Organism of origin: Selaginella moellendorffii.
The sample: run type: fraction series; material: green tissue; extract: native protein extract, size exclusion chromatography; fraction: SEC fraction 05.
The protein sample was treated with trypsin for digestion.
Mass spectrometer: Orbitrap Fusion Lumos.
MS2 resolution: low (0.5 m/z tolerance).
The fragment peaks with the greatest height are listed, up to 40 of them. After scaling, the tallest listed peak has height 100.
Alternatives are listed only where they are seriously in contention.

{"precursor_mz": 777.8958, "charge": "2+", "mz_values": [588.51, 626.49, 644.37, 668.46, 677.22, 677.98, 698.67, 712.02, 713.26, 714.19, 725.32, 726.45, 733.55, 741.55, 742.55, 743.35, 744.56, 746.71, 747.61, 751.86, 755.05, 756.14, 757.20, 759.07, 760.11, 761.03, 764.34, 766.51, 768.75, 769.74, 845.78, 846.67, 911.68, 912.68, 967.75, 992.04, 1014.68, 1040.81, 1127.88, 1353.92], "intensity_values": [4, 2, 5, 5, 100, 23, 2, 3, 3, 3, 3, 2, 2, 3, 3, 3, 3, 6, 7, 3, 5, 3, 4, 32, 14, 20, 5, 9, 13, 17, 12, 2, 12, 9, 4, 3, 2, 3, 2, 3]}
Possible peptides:
#1 AMPESQPLITGDPAK, 90%
Chemical formula: C67H111N17O23S
Matched intensity: 44%
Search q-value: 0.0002
Measured neutral mass: 1553.777 Da
Identified fragments: y6 at 588.51; b6-H2O at 626.49; b6 at 644.37; y13²⁺ at 677.22; b7 at 741.55; y14²⁺ at 742.55; prec-H2O²⁺ at 768.75; y9 at 911.68; y9 isotope at 912.68; b9 at 967.75; a10 at 1040.81